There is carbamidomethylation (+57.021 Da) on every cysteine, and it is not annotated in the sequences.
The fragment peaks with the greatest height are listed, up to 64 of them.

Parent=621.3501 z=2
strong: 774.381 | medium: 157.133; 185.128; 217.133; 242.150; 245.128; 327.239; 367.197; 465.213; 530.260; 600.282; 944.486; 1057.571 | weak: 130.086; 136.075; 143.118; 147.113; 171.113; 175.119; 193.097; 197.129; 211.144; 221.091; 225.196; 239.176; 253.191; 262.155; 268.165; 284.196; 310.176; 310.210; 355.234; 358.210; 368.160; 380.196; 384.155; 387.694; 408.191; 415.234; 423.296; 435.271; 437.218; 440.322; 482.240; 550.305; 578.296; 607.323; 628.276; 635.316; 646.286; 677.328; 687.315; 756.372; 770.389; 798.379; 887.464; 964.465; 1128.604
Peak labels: {"147.113": "y1 +K", "310.176": "y2 +Y", "367.197": "y3 +G", "530.260": "y4 +Y", "677.328": "y5 +F", "774.381": "y6 +P", "387.694": "y6++", "887.464": "y7 +L", "944.486": "y8 +G", "1057.571": "y9 +L", "1128.604": "y10 +A", "185.128": "b2 +LA", "355.234": "b4 +LG", "130.086": "y1-NH3", "157.133": "a2", "327.239": "a4", "143.118": "internal LG-CO", "171.113": "internal LG", "193.097": "internal YG-CO", "211.144": "internal LP", "217.133": "internal PF-CO", "221.091": "internal YG", "242.150": "internal ALG", "245.128": "internal PF", "268.165": "internal GLP", "284.196": "internal LGL", "358.210": "internal LPF", "368.160": "internal FYG", "384.155": "internal YGY", "408.191": "internal PFY", "415.234": "internal GLPF", "465.213": "internal PFYG", "628.276": "internal PFYGY", "136.075": "imm Y"}
Top hit: LALGLPFYGYK
Chance of being right: 99%
Modified residues: none | Formula: C63H92N12O14 | Calculated monoisotopic mass: 1240.6856 Da | Cleavages seen: 10 of 10 | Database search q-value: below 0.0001 | Protein: Acidic mammalian chitinase (KK1_027530, A0A151S7C5) | Taxon: Cajanus cajan | Neutral mass: 1240.686 Da | Residues whose order the peaks leave open: none

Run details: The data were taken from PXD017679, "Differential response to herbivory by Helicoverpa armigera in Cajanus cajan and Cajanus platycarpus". Derived from Cajanus cajan. The digestion used trypsin. Measurements were performed with Q Exactive HF as the instrument.